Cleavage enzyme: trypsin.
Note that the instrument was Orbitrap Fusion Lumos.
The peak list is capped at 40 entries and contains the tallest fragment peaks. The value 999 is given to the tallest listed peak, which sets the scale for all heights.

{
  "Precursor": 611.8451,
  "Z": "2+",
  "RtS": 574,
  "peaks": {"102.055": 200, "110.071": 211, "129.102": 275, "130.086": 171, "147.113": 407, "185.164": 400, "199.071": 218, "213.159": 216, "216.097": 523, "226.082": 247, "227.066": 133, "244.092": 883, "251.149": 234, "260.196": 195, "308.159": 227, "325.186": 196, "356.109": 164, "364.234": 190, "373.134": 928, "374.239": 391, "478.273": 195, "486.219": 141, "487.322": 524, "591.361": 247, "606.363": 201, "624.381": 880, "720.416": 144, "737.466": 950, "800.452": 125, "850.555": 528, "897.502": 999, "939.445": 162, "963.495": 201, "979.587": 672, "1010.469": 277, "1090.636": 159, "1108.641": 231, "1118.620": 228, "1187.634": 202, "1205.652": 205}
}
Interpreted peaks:
147.113 → y1 +K
260.196 → y2 +L
374.239 → y3 +N
487.322 → y4 +L
624.381 → y5 +H
737.466 → y6 +L
850.555 → y7 +I
979.587 → y8 +E
1108.641 → y9 +E
244.092 → b2 +NE
373.134 → b3 +E
486.219 → b4 +I
963.495 → b8
129.102 → y1-H2O
130.086 → y1-NH3
226.082 → b2-H2O
227.066 → b2-NH3
356.109 → b3-NH3
216.097 → a2
251.149 → int. LH
364.234 → int. ILH
478.273 → int. LHLN
102.055 → E immonium
110.071 → H immonium
What it could be:
1. NEEILHLNLK, probability 99%
Modified residues: none | Formula: C54H91N15O17 | Calculated mass: 1221.6717 Da | Intensity explained: 69% | Bonds covered: 9 of 9 | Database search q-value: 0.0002 | Precursor neutral mass: 1221.676 Da